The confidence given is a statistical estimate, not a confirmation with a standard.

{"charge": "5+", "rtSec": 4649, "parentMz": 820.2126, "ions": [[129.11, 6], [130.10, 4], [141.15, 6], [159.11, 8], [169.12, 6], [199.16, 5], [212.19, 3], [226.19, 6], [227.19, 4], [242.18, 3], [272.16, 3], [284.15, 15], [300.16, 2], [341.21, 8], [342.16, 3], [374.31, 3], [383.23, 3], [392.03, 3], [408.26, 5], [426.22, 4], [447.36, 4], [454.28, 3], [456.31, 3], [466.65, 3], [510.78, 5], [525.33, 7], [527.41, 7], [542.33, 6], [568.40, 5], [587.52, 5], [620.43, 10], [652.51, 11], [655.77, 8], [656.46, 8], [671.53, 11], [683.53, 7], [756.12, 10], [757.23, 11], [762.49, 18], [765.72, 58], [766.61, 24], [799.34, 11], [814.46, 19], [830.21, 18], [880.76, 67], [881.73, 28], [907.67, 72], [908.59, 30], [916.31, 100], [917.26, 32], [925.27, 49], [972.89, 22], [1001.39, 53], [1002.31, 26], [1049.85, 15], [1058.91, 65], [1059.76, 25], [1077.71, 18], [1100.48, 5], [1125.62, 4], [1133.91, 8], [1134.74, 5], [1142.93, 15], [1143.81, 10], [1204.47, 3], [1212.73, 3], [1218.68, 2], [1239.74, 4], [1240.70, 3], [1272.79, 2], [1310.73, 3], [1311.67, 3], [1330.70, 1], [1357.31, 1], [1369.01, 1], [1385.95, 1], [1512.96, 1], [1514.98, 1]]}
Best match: RPEAAKEEAAWASSSAGNPADGLATEPESVFALDVLRQR
Confidence: 0.99
Mods: none
Chemical formula: C176H278N52O61
Error: +0.4 ppm
Explained intensity: 59%
Backbone bonds with an ion: 17 of 38
Protein match: Surfeit locus protein 6 (SURF6, O75683)
Protein positions: 82-120
Protein's organism: Homo sapiens
Observed mass: 4096.027 Da
Explained peaks:
129.11: a1
159.11: Imm-W
226.19: a2
383.23: b3
426.22: a4
454.28: b4
456.31: b8++
525.33: b5
527.41: b10++
620.43: b11++
652.51: y11++
671.53: y5
762.49: y21+++
765.72: y13++
830.21: y14++
880.76: y15++
907.67: b18++
916.31: y16++
972.89: y17++
1001.39: y18++
1049.85: y19-H2O++ or y19-NH3++
1058.91: y19++
1077.71: b22++
1133.91: b23++ or y21-H2O++
1142.93: y21++ or b34+++
1239.74: b11
1240.70: b11 M+1
1310.73: b12
1311.67: b12 M+1

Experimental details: Organism of origin: Homo sapiens. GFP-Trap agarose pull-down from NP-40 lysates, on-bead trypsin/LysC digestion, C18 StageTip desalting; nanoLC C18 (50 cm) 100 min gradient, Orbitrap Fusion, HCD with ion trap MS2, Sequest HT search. Recorded for this sample: strain: HEK293T; material: cells; extract: GFP-Trap immunoprecipitate, on-bead tryptic digest. Digested with trypsin. Setup: Orbitrap Fusion, HCD. Fragment tolerance: 0.5 m/z.